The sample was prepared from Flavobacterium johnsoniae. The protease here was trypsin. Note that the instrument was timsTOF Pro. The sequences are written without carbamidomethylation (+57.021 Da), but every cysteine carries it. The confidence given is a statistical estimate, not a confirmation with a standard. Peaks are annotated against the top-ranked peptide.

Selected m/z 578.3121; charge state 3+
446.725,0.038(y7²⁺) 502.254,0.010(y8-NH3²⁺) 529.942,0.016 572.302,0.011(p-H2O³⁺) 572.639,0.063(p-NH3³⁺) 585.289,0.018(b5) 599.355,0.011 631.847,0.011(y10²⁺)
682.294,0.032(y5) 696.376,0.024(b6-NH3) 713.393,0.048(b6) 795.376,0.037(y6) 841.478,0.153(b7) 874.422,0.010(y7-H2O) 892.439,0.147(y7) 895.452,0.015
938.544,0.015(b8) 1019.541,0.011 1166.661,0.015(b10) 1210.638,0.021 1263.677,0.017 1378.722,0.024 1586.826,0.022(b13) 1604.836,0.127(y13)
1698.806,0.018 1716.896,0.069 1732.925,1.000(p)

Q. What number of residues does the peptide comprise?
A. The peptide is 14 residues long.

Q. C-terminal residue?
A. Residue: lysine (K).

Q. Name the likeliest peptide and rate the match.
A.
* KNIDNKKPIDYQEK | almost certain, 99%

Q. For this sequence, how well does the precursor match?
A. The theoretical value, m/z 578.3125, yields a relative error of -0.6 ppm.

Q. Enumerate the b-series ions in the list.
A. b5, b6, b7, b8, b10 and b13.

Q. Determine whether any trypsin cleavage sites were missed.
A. 2 altogether: after K1 and K6.